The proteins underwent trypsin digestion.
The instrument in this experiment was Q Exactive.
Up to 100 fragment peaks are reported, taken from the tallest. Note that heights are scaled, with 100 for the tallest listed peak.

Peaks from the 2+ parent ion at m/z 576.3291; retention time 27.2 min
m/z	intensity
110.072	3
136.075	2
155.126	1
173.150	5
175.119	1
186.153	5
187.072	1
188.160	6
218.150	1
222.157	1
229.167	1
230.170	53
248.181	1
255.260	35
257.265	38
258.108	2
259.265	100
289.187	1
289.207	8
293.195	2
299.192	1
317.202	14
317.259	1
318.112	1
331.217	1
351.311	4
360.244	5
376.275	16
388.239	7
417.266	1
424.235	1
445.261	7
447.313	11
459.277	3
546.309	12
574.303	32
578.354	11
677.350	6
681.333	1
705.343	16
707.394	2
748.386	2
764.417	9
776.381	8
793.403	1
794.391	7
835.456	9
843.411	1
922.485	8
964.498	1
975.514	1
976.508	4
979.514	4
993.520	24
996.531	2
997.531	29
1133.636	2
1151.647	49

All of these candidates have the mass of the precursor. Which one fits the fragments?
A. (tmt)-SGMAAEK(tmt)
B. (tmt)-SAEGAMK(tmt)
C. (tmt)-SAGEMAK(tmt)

C, which is (tmt)-SAGEMAK(tmt). Per candidate, the matched b and y ions number 4 for A, 8 for B and 12 for C.

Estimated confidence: confident
Explained peaks:
376.275 → y1
447.313 → y2
578.354 → y3
707.394 → y4
764.417 → y5
835.456 → y6
317.202 → b1
388.239 → b2
445.261 → b3
574.303 → b4
705.343 → b5
776.381 → b6
289.207 → a1
360.244 → a2
417.266 → a3
546.309 → a4
677.350 → a5
748.386 → a6
1151.647 → prec
258.108 → int AGE
318.112 → int GEM
230.170 → cleaved tag